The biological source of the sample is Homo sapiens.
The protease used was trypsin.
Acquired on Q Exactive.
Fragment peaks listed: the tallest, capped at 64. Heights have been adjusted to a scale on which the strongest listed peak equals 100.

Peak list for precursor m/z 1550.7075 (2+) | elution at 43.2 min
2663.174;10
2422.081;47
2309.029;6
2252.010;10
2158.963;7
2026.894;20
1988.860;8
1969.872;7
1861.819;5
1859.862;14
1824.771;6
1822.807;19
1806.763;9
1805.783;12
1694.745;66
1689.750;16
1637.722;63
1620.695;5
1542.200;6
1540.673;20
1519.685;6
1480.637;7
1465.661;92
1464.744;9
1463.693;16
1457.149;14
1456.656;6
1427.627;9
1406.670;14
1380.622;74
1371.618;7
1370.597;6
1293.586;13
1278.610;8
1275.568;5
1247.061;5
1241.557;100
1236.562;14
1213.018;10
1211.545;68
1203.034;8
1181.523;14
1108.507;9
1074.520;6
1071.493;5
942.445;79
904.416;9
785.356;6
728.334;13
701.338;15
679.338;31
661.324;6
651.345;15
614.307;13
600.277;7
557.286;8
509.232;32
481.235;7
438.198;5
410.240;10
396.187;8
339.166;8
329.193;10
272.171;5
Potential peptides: {"GLP[Oxidation]GPP[Oxidation]GAP[Oxidation]GPQGFQGPP[Oxidation]GEP[Oxidation]GEP[Oxidation]GASGPMGPR": 0.70}
Peak annotations: 272.171 (y2), 329.193 (y3), 339.166 (int. PP[Oxidation]GA), 396.187 (int. P[Oxidation]GPQ), 438.198 (int. P[Oxidation]GPP[Oxidation]G), 509.232 (int. P[Oxidation]GPP[Oxidation]GA), 557.286 (y5), 600.277 (int. P[Oxidation]GPQGF), 614.307 (y6), 651.345 (a8), 661.324 (b8-H2O), 679.338 (b8), 701.338 (y7), 942.445 (y10), 1071.493 (y11), 1074.520 (b12), 1203.034 (y25-NH3++), 1211.545 (y25++), 1241.557 (y13), 1247.061 (y26++), 1275.568 (y27++), 1278.610 (b14), 1370.597 (y14), 1371.618 (y29-H2O++), 1380.622 (y29++), 1406.670 (b15), 1427.627 (y15), 1456.656 (y31-H2O++), 1457.149 (y31-NH3++), 1463.693 (b16), 1465.661 (y31++), 1540.673 (y16), 1542.200 (parent-NH3++), 1620.695 (y17-NH3), 1637.722 (y17), 1694.745 (y18), 1805.783 (y19-NH3), 1822.807 (y19), 1859.862 (b20), 1969.872 (y20), 2026.894 (y21), 2158.963 (b23), 2252.010 (y23), 2309.029 (y24), 2422.081 (y25), 2663.174 (y28)